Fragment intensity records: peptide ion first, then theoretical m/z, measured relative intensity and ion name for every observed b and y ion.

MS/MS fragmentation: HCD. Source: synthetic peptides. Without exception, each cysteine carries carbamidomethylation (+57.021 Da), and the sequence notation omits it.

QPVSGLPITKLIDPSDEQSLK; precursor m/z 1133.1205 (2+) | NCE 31
{903.442, 100} <y(8)+>
{1683.916, 30} <y(15)+>
{1018.469, 21} <y(9)+>
{842.462, 15} <y(15)++>
{582.325, 14} <b(6)+>
{1244.637, 13} <y(11)+>
{1131.553, 11} <y(10)+>
{604.330, 10} <y(5)+>
{1473.780, 9} <y(13)+>
{1362.799, 7} <b(13)+>
{971.031, 6} <y(18)++>
{347.229, 6} <y(3)+>
{325.187, 5} <b(3)+>
{147.113, 4} <y(1)+>
{475.287, 4} <y(4)+>
{1372.732, 4} <y(12)+>
{719.357, 3} <y(6)+>

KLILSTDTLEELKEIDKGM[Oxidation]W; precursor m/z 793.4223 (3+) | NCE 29
{355.270, 100} <b(3)+>
{242.186, 88} <b(2)+>
{955.956, 84} <y(16)++>
{1012.498, 78} <y(17)++>
{1069.040, 72} <y(18)++>
{894.403, 64} <y(7)+>
{468.354, 60} <b(4)+>
{652.276, 48} <y(5)+>
{537.249, 48} <y(4)+>
{1022.498, 40} <y(8)+>
{765.360, 36} <y(6)+>
{1125.582, 36} <y(19)++>
{1243.678, 34} <b(11)+>
{352.133, 30} <y(2)+>
{985.593, 27} <b(9)+>
{912.440, 25} <y(15)++>
{872.509, 24} <b(8)+>
{205.097, 22} <y(1)+>
{409.154, 22} <y(3)+>
{804.403, 22} <y(13)++>
{511.752, 20} <y(8)++>
{1114.635, 20} <b(10)+>
{1135.582, 19} <y(9)+>
{771.461, 18} <b(7)+>
{568.294, 18} <y(9)++>
{555.386, 16} <b(5)+>
{807.453, 13} <b(14)++>
{1356.762, 12} <b(12)+>
{921.509, 12} <b(16)++>
{861.916, 11} <y(14)++>
{1264.624, 11} <y(10)+>
{1393.667, 11} <y(11)+>
{697.337, 9} <y(11)++>
{632.816, 8} <y(10)++>
{863.995, 6} <b(15)++>
{656.434, 5} <b(6)+>
{436.758, 5} <b(8)++>
{753.879, 4} <y(12)++>
{622.343, 4} <b(11)++>
{493.300, 3} <b(9)++>
{557.821, 2} <b(10)++>

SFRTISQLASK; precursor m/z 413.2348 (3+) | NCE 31
{234.145, 100} <y(2)+>
{305.182, 100} <y(3)+>
{418.266, 83} <y(4)+>
{492.257, 78} <b(4)+>
{605.341, 53} <b(5)+>
{147.113, 49} <y(1)+>
{633.357, 48} <y(6)+>
{820.431, 44} <b(7)+>
{391.209, 36} <b(3)+>
{692.373, 29} <b(6)+>
{502.298, 21} <y(9)++>
{546.325, 15} <y(5)+>
{575.833, 13} <y(10)++>
{235.108, 10} <b(2)+>
{246.632, 9} <b(4)++>
{346.690, 8} <b(6)++>
{303.174, 5} <b(5)++>
{209.637, 4} <y(4)++>
{196.108, 3} <b(3)++>
{847.488, 2} <y(8)+>
{410.719, 2} <b(7)++>
{746.441, 1} <y(7)+>

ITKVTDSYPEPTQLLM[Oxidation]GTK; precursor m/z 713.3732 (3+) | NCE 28
{502.776, 100} <y(9)++>
{1004.544, 72} <y(9)+>
{908.472, 57} <b(8)+>
{615.824, 53} <y(11)++>
{1005.525, 39} <b(9)+>
{1134.568, 23} <b(10)+>
{907.492, 17} <y(8)+>
{745.409, 17} <b(7)+>
{806.444, 15} <y(7)+>
{565.301, 15} <y(5)+>
{1230.640, 14} <y(11)+>
{678.385, 14} <y(6)+>
{147.113, 12} <y(1)+>
{452.217, 9} <y(4)+>
{1133.587, 9} <y(10)+>
{215.139, 8} <b(2)+>
{658.377, 7} <b(6)+>
{917.469, 6} <b(16)++>
{305.182, 6} <y(3)+>
{962.490, 5} <y(17)++>
{442.302, 5} <b(4)+>
{454.740, 4} <b(8)++>
{697.355, 4} <y(12)++>
{373.208, 3} <b(7)++>

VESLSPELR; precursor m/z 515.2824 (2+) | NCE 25
{801.446, 100} <y(7)+>
{229.118, 48} <b(2)+>
{601.330, 35} <y(5)+>
{514.298, 28} <y(4)+>
{714.414, 13} <y(6)+>
{316.150, 12} <b(3)+>
{930.489, 11} <y(8)+>
{288.203, 4} <y(2)+>
{516.266, 3} <b(5)+>
{429.234, 2} <b(4)+>
{465.748, 2} <y(8)++>
{301.169, 2} <y(5)++>
{175.119, 1} <y(1)+>
{257.653, 1} <y(4)++>

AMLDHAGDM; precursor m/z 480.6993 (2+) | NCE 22
{758.314, 100} <y(7)+>
{203.085, 27} <b(2)+>
{811.340, 23} <b(8)+>
{645.230, 18} <y(6)+>
{150.058, 13} <y(1)+>
{445.181, 11} <y(8)++>
{889.354, 9} <y(8)+>
{379.661, 5} <y(7)++>
{696.313, 5} <b(7)+>
{265.085, 4} <y(2)+>
{530.203, 4} <y(5)+>
{406.174, 2} <b(8)++>
{316.169, 2} <b(3)+>
{568.255, 2} <b(5)+>
{639.292, 2} <b(6)+>
{393.144, 1} <y(4)+>
{322.107, 1} <y(3)+>

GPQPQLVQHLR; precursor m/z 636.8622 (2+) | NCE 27
{990.584, 100} <y(8)+>
{495.796, 31} <y(8)++>
{553.320, 11} <y(4)+>
{283.140, 11} <b(3)+>
{175.119, 10} <y(1)+>
{765.473, 9} <y(6)+>
{652.389, 8} <y(5)+>
{155.081, 6} <b(2)+>
{425.262, 6} <y(3)+>
{1118.643, 4} <y(9)+>
{893.532, 3} <y(7)+>
{720.404, 3} <b(7)+>

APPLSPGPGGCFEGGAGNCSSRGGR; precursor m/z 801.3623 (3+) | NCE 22
{968.910, 100} <y(20)++>
{466.266, 72} <b(5)+>
{1117.495, 63} <y(23)++>
{169.097, 52} <b(2)+>
{786.326, 34} <y(15)++>
{1012.427, 29} <y(21)++>
{379.234, 17} <b(4)+>
{266.150, 11} <b(3)+>
{1068.969, 11} <y(22)++>
{891.873, 7} <y(18)++>
{920.384, 6} <y(19)++>
{563.319, 5} <b(6)+>

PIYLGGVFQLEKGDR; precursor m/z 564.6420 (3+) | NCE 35
{603.317, 100} <y(11)++>
{211.144, 97} <b(2)+>
{741.391, 66} <y(13)++>
{659.859, 63} <y(12)++>
{992.516, 51} <y(8)+>
{604.305, 45} <y(5)+>
{717.389, 44} <y(6)+>
{374.207, 42} <b(3)+>
{1205.627, 41} <y(11)+>
{175.119, 40} <y(1)+>
{496.762, 34} <y(8)++>
{845.448, 32} <y(7)+>
{475.262, 32} <y(4)+>
{347.167, 26} <y(3)+>
{574.807, 20} <y(10)++>
{546.296, 14} <y(9)++>
{700.403, 12} <b(7)+>
{1148.606, 8} <y(10)+>
{797.933, 7} <y(14)++>
{1318.711, 6} <y(12)+>
{601.334, 6} <b(6)+>
{423.227, 6} <y(7)++>
{487.292, 6} <b(4)+>
{975.530, 5} <b(9)+>
{1091.584, 5} <y(9)+>
{290.146, 4} <y(2)+>
{359.198, 4} <y(6)++>